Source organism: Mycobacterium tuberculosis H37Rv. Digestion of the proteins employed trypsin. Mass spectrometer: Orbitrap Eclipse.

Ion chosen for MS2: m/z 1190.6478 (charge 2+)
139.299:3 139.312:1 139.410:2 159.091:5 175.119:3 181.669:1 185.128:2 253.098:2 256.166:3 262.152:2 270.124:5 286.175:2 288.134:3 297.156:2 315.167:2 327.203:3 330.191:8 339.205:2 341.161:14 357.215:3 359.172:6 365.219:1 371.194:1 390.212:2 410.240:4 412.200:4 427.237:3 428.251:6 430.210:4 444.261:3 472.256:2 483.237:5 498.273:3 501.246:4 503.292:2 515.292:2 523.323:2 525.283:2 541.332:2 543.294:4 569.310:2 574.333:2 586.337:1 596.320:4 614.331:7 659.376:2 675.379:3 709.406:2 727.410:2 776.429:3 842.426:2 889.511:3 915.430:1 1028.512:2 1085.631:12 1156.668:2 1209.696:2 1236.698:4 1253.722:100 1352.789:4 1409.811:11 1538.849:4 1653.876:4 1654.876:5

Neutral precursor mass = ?
Using (m/z − 1.00728) × 2, the mass is 2379.281 Da.

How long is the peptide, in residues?
23 residues in total.

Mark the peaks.
159.09 -> W immonium, 175.12 -> y1, 185.13 -> internal AI, 256.17 -> internal AIA, 262.15 -> y2, 270.12 -> b2-H2O, 286.18 -> internal TAI, 288.13 -> b2, 327.20 -> internal AIAA, 341.16 -> b3-H2O, 357.22 -> internal TAIA, 359.17 -> b3, 365.22 -> internal VPAP, 371.19 -> internal AAID, 390.21 -> y3, 444.26 -> a4, 472.26 -> b4, 503.29 -> y4, 525.28 -> b5-H2O, 543.29 -> b5, 574.33 -> y5, 586.34 -> a6, 596.32 -> b6-H2O, 614.33 -> b6, 675.38 -> y6, 709.41 -> b7-H2O, 727.41 -> b7, 776.43 -> y7, 889.51 -> y8, 1028.51 -> b10, 1085.63 -> y10, 1156.67 -> y11, 1236.70 -> y12-NH3, 1253.72 -> y12, 1352.79 -> y13, 1409.81 -> y14, 1538.85 -> y15, 1653.88 -> y16, 1654.88 -> y16 isotope

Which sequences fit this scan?
WTAIAAIDEGVPAPVLTTALQSR
Match confidence: very high, 99%

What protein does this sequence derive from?
Probable 6-phosphogluconate dehydrogenase,decarboxylating Gnd2 (gnd2, O06574), residues 288 to 310.